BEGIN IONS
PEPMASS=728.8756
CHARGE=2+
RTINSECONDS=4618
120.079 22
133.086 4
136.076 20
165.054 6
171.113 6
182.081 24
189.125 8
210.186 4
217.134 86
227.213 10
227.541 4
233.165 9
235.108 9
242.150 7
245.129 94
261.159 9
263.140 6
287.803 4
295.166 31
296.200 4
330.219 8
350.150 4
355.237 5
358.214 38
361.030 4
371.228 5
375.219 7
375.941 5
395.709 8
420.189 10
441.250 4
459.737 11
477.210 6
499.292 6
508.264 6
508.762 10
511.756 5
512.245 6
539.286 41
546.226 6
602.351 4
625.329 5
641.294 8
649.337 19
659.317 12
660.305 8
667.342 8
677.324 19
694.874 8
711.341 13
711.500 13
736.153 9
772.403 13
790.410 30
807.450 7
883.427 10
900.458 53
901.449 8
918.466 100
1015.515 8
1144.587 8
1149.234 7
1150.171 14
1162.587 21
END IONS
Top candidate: FSGQGSLLQPFIY (0.99)
Share of listed intensity explained: 73%; Bonds covered: 9 of 12; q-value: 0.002; Source protein: Transmembrane protein 33 (TMEM33, P57088); Protein positions: 176-188
Ion assignments: [(120.079, "immonium F"), (136.076, "immonium Y"), (182.081, "y1+"), (217.134, "int PF-CO"), (233.165, "int FI-CO"), (235.108, "b2+"), (242.150, "int LQ"), (245.129, "int PF"), (261.159, "int FI"), (295.166, "y2+"), (355.237, "int LLQ"), (358.214, "int PFI"), (371.228, "int GSLL"), (420.189, "b4+"), (477.210, "b5+"), (539.286, "y4+"), (546.226, "b6-H2O+"), (659.317, "b7-H2O+"), (660.305, "b7-NH3+"), (667.342, "y5+"), (677.324, "b7+"), (772.403, "b8-H2O+"), (790.410, "b8+"), (900.458, "b9-H2O+"), (901.449, "b9-NH3+"), (918.466, "b9+"), (1015.515, "b10+"), (1144.587, "b11-H2O+"), (1162.587, "b11+")]

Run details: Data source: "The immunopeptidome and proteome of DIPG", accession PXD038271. Derived from Homo sapiens. Digestion enzyme: none used.